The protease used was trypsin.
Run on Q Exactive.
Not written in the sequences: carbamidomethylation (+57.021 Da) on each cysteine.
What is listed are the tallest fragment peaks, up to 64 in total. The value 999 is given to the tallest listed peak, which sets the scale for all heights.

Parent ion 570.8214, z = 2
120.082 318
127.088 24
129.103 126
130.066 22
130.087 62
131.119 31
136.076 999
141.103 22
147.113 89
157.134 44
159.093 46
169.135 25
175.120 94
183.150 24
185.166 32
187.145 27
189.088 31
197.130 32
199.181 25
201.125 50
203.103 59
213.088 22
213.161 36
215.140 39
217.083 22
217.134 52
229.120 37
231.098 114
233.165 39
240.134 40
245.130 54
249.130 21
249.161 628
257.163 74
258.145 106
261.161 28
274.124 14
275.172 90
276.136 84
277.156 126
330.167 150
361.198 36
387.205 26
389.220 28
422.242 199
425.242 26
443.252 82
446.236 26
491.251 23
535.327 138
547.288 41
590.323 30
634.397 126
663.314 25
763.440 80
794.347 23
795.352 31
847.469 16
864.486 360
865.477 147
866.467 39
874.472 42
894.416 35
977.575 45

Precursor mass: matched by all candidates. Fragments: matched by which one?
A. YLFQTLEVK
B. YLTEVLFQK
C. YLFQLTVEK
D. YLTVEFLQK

Choice B (YLTEVLFQK).

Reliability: 99%
Assignments:
120.08 → immonium F
129.10 → y1-H2O
130.09 → y1-NH3
136.08 → immonium Y
147.11 → y1
185.17 → internal VL-CO
187.15 → internal LT-CO
197.13 → internal LT-H2O
201.13 → internal EV-CO
203.10 → internal TE-CO
213.09 → internal TE-H2O
213.16 → internal VL
215.14 → internal LT
229.12 → internal EV
231.10 → internal TE
233.17 → internal LF-CO
249.16 → a2
257.16 → y2-H2O
258.15 → y2-NH3
261.16 → internal LF
275.17 → y2
276.14 → internal FQ
277.16 → b2
330.17 → internal TEV
389.22 → internal LFQ
422.24 → y3
443.25 → internal LTEV
535.33 → y4
634.40 → y5
763.44 → y6
847.47 → y7-NH3
864.49 → y7
866.47 → b7
977.58 → y8